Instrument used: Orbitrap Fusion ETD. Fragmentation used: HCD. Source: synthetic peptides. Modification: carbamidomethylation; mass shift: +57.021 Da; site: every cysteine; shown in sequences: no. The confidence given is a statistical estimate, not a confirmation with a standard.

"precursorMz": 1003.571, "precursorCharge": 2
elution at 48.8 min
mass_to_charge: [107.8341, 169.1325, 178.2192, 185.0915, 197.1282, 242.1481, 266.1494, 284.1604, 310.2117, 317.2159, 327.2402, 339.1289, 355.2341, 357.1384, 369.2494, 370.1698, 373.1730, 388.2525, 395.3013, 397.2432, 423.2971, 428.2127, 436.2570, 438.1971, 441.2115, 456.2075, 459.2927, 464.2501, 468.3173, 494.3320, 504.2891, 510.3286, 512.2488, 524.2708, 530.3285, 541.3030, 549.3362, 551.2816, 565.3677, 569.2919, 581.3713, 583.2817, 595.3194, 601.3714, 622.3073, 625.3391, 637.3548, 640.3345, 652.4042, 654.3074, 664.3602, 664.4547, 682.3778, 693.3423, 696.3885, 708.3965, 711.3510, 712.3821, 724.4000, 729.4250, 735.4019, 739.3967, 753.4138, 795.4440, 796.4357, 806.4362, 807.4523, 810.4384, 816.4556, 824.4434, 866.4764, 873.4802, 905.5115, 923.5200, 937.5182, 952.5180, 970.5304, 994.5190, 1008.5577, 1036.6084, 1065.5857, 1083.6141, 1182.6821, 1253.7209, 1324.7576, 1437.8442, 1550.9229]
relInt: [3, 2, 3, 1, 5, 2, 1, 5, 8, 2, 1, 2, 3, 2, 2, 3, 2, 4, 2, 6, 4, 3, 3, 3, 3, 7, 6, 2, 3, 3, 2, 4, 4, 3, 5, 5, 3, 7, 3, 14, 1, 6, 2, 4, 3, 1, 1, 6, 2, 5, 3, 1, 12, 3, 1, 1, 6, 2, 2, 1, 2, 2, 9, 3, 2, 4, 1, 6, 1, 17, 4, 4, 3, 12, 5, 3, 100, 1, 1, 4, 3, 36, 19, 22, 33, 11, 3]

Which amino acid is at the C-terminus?
K, that is, lysine.

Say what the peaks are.
int PV-CO at 169.1325; int SP at 185.0915; int PV at 197.1282; int AAV at 242.1481; int SPV-H2O at 266.1494; int SPV at 284.1604; int PVL at 310.2117; y3 at 317.2159; b4-H2O at 339.1289; int IAAV at 355.2341; b4 at 357.1384; int LIAA at 369.2494; int PGSQ at 370.1698; y4 at 388.2525; int SPVL at 397.2432; int PVLI at 423.2971; a5 at 428.2127; b5-H2O at 438.1971; int PGSQA at 441.2115; b5 at 456.2075; y5 at 459.2927; int PVLIA at 494.3320; int PGSQAA at 512.2488; y6 at 530.3285; a6 at 541.3030; b6-H2O at 551.2816; int PVLIAA at 565.3677; b6 at 569.2919; y7 at 601.3714; b7-H2O at 664.3602; b7 at 682.3778; y8 at 729.4250; b8-H2O at 735.4019; b8 at 753.4138; b9-H2O at 806.4362; b9-H2O isotope at 807.4523; y9 at 816.4556; b9 at 824.4434; y10 at 873.4802; b10-H2O at 905.5115; b10 at 923.5200; y11-H2O at 952.5180; y11 at 970.5304; b11 at 1036.6084; y12 at 1083.6141; y13 at 1182.6821; y14 at 1253.7209; y15 at 1324.7576; y16 at 1437.8442; y17 at 1550.9229

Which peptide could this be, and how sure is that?
* GDSPVLIAAVIPGSQAAAAGLK 99%

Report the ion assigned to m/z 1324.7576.
That peak, m/z 1324.7576, is y15: the last 15 residues (AAVIPGSQAAAAGLK), charge 1+.